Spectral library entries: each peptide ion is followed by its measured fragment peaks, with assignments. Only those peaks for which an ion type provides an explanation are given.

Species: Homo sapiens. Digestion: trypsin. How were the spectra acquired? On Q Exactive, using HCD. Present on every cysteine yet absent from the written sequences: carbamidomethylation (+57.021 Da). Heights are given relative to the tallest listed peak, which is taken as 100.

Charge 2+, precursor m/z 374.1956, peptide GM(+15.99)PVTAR
peak 141.066 / 4.6 b2-CH4SO
peak 158.093 / 4.6 y1-NH3
peak 175.119 / 26.9 y1
peak 205.064 / 9.2 b2
peak 272.167 / 21.7 y5(2+)
peak 342.197 / 5.2 precursor-CH4SO(2+)
peak 347.204 / 16.0 y3
peak 446.273 / 10.0 y4
peak 543.325 / 100.0 y5
Conf.: near certain, 98%

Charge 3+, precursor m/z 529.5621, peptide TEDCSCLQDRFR
peak 133.043 / 10.2 C(cam) immonium
peak 158.093 / 4.6 y1-NH3
peak 175.119 / 27.7 y1
peak 203.103 / 66.5 a2
peak 231.098 / 21.3 b2
peak 239.648 / 10.2 y3(2+)
peak 248.070 / 10.1 internal-CS
peak 276.064 / 7.9 internal-DC
peak 322.187 / 10.0 y2
peak 417.733 / 7.0 y6(2+)
peak 461.265 / 4.8 y3-NH3
peak 478.289 / 17.4 y3
peak 497.749 / 10.0 y7(2+)
peak 541.263 / 35.3 y8(2+)
peak 576.285 / 9.3 y4-NH3
peak 612.771 / 6.7 y9-NH3(2+)
peak 621.279 / 72.7 y9(2+)
peak 669.785 / 5.6 y10-H2O(2+)
peak 670.280 / 7.6 y10-NH3(2+)
peak 678.792 / 100.0 y10(2+)
peak 704.349 / 11.7 y5-NH3
peak 734.304 / 10.3 y11-H2O(2+)
peak 743.313 / 26.6 y11(2+)
peak 817.431 / 7.9 y6-NH3
peak 977.460 / 7.2 y7-NH3
peak 1064.499 / 8.3 y8-NH3
Conf.: near certain, 99%

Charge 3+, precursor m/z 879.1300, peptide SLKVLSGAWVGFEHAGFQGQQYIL
peak 136.076 / 100.0 Y immonium
peak 159.092 / 52.3 W immonium
peak 173.129 / 21.5 a2
peak 186.088 / 16.6 internal-QG
peak 201.123 / 12.4 b2
peak 245.186 / 17.3 y2
peak 249.159 / 19.7 internal-YI-CO
peak 277.155 / 12.8 internal-YI
peak 314.146 / 9.9 internal-QGQ
peak 329.219 / 6.3 b3
peak 428.288 / 37.7 b4
peak 541.371 / 14.8 b5
peak 628.403 / 4.9 b6
peak 756.459 / 16.5 b8
peak 893.968 / 10.1 b17(2+)
peak 942.545 / 20.6 b9
peak 957.998 / 11.4 b18(2+)
peak 986.500 / 5.9 b19(2+)
peak 1050.535 / 17.7 b20(2+)
peak 1114.567 / 14.6 b21(2+)
Conf.: near certain, 99%